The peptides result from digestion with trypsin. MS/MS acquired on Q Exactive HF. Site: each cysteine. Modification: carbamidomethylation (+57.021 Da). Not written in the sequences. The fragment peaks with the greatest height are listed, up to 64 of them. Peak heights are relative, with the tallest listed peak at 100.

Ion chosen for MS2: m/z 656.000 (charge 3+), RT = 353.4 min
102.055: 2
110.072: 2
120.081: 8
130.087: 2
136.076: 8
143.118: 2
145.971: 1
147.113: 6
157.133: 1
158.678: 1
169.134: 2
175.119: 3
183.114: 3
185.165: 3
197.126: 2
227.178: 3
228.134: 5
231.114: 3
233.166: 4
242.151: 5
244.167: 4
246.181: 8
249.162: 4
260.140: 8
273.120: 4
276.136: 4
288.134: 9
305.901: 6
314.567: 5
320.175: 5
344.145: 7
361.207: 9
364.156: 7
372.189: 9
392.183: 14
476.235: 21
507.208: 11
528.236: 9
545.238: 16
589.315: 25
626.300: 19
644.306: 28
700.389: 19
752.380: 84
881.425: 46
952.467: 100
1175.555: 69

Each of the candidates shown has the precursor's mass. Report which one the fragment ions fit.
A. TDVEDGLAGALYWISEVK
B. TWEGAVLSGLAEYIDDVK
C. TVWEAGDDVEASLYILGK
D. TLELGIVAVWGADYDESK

Best fit: B
For the b and y ions, the match counts are 2 for A, 11 for B, 2 for C and 1 for D.

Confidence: very high, 99%
Identified fragments:
102.055,imm E
130.087,y1-NH3
136.076,imm Y
147.113,y1
228.134,internal GAV
242.151,internal GLA
246.181,y2
260.140,a2
288.134,b2
344.145,internal IDD
361.207,y3
392.183,internal YID
476.235,y4
507.208,internal YIDD
545.238,b5
589.315,y5
626.300,b6-H2O
644.306,b6
752.380,y6
881.425,y7
952.467,y8